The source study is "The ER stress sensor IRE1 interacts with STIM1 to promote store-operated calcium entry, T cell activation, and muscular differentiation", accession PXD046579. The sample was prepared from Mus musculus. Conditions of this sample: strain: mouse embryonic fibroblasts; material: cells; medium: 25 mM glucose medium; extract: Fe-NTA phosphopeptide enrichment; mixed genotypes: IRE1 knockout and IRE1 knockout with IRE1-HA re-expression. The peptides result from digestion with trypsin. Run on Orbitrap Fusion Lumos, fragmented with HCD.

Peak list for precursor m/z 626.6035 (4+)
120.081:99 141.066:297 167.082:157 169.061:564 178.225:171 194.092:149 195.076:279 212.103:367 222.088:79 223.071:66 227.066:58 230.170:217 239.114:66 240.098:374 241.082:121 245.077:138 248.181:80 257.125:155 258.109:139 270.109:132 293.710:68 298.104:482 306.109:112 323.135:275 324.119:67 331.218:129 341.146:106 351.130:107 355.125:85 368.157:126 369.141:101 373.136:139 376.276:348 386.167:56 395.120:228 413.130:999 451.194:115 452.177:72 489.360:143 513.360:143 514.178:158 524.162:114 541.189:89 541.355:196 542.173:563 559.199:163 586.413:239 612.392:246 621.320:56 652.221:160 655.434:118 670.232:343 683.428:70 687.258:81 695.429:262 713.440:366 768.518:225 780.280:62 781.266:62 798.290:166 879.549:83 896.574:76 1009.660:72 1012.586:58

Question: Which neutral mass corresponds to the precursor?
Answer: Mass (neutral) 2502.385 Da, computed as (m/z − 1.00728) × 4.

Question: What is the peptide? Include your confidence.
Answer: [TMT6plex]-TPLATIADQQQLQLS[Phospho]PLK[TMT6plex]
Estimated confidence: secure

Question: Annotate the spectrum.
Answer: intact tag (230.17), y3(2+) (293.71), b1 (331.22), y1 (376.28), y2 (489.36), a3 (513.36), b3 (541.36), y3 (586.41), b4 (612.39), y4-H3PO4 (655.43), b5-H2O (695.43), b5 (713.44), y5-H3PO4 (768.52), b7-H2O (879.55), y6-H3PO4 (896.57), y7-H3PO4 (1009.66), b8 (1012.59)

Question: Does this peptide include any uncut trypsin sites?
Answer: Count: 0.

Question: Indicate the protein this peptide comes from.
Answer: Ribonucleoside-diphosphate reductase subunit M2 (Rrm2, P11157), residues 6 to 23.